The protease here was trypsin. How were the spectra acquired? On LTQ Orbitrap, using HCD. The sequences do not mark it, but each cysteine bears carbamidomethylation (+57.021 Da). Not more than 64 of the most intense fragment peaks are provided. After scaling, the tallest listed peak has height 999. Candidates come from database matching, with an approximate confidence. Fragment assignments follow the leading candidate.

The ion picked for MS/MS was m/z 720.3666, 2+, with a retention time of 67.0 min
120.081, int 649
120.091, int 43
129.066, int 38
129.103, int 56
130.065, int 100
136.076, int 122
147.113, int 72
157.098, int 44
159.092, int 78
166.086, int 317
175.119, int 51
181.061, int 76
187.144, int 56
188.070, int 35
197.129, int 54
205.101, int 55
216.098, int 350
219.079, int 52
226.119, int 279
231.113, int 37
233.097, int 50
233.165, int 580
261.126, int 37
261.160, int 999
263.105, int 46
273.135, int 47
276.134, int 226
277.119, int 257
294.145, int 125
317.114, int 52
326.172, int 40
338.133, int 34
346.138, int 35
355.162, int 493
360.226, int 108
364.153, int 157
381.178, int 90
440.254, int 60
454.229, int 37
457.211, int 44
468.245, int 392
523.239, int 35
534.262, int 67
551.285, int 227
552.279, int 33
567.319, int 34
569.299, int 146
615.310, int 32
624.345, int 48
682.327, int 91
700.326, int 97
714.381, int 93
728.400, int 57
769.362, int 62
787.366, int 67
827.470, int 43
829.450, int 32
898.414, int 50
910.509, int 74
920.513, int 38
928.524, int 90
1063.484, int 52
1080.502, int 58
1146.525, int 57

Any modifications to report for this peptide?
No modification to report.

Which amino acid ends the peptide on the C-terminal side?
F (phenylalanine).

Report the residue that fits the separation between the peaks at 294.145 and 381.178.
A gap of 87.033 fits serine (S), residue mass 87.032.

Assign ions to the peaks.
immonium F 120.081
y1 166.086
internal VP 197.129
internal TM-CO 205.101
internal SQ 216.098
internal MS 219.079
internal PQ 226.119
internal TM 233.097
a2 233.165
b2 261.160
y2-H2O 276.134
y2-NH3 277.119
y2 294.145
internal PQE 355.162
b3 360.226
y3-NH3 364.153
y3 381.178
internal VPQE 454.229
internal PQEL 468.245
b6 714.381
b7 827.470
b8-H2O 910.509
b8 928.524
y9-NH3 1063.484
y9 1080.502

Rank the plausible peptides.
FLVPQELTMSQF
Match confidence: confident, 99%